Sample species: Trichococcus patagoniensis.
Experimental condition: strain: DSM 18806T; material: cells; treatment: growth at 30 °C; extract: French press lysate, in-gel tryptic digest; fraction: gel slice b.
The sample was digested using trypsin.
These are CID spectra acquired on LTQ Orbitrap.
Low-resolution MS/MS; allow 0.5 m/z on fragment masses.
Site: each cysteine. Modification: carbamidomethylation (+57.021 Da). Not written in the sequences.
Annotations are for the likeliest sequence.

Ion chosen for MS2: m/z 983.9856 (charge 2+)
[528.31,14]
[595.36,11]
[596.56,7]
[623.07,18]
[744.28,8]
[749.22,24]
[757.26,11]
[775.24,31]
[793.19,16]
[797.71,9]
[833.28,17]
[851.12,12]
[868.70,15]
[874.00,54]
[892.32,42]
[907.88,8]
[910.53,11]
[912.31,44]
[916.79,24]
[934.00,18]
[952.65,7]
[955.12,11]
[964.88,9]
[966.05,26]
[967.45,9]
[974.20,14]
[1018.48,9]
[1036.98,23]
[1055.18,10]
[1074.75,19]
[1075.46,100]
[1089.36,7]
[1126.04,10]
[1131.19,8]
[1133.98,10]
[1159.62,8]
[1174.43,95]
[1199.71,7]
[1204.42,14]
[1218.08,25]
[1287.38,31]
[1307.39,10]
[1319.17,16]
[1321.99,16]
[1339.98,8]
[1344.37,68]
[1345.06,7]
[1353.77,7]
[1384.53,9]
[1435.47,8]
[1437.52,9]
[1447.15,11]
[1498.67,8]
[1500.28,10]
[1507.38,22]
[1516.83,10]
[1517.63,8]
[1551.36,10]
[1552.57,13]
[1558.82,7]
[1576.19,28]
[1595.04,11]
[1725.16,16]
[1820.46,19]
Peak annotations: b6 623.07 | y6 749.22 | b8-H2O 775.24 | b8 793.19 | y14²⁺ 833.28 | y15²⁺ 868.70 | b9 892.32 | y7 912.31 | b10 1055.18 | y8 1075.46 | y9 1174.43 | y10 1287.38 | y11 1344.37 | y12 1507.38 | b16 1820.46
Likeliest peptide: TEATGYGLVYYTQEMLK - secure
Molecular formula: C89H135N19O29S; Matched intensity: 47%; Species: Trichococcus patagoniensis; Order not shown by the fragments: T1-E2, T4-G5, T12-L16